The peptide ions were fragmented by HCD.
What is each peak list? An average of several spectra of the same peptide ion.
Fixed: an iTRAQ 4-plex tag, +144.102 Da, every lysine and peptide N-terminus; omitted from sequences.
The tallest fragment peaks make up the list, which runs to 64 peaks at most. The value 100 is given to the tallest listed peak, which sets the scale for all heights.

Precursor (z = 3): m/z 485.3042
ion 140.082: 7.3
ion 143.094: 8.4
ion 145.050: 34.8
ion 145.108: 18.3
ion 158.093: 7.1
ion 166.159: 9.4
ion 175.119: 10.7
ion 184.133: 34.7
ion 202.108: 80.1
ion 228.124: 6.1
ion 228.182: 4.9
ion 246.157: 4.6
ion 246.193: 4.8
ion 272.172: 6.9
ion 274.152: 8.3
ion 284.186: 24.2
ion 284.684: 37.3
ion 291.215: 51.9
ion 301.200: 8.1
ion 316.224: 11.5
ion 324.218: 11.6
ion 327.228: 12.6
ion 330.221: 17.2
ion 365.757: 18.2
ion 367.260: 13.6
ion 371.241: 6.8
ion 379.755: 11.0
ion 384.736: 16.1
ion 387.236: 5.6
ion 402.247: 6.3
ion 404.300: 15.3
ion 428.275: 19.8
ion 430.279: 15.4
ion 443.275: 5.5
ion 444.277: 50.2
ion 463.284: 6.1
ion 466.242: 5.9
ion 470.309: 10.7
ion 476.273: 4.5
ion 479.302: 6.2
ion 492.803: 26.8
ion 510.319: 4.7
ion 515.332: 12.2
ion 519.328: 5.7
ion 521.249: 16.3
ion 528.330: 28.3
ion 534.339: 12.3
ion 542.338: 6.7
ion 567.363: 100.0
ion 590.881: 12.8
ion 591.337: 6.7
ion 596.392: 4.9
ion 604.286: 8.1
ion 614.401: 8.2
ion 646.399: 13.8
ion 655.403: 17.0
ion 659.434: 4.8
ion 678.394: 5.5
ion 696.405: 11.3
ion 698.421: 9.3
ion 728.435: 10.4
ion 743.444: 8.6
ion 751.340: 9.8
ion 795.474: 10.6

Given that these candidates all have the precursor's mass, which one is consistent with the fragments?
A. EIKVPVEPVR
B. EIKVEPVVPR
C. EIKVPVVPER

B
Series b and y, matched ions: 13 for A, 18 for B and 11 for C.

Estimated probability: 99%
Matched peaks: 175.119 [y_1]; 272.172 [y_2]; 371.241 [y_3]; 470.309 [y_4]; 567.363 [y_5]; 284.186 [y_5^2]; 696.405 [y_6]; 795.474 [y_7]; 534.339 [y_8^2]; 590.881 [y_9^2]; 274.152 [b_1]; 387.236 [b_2]; 659.434 [b_3]; 330.221 [b_3^2]; 379.755 [b_4^2]; 444.277 [b_5^2]; 492.803 [b_6^2]; 542.338 [b_7^2]; 158.093 [y_1-NH3]; 678.394 [y_6-H2O]; 246.157 [a_1]; 479.302 [precursor-H2O^3]; 614.401 [internal IKVE]; 145.108 [intact tag]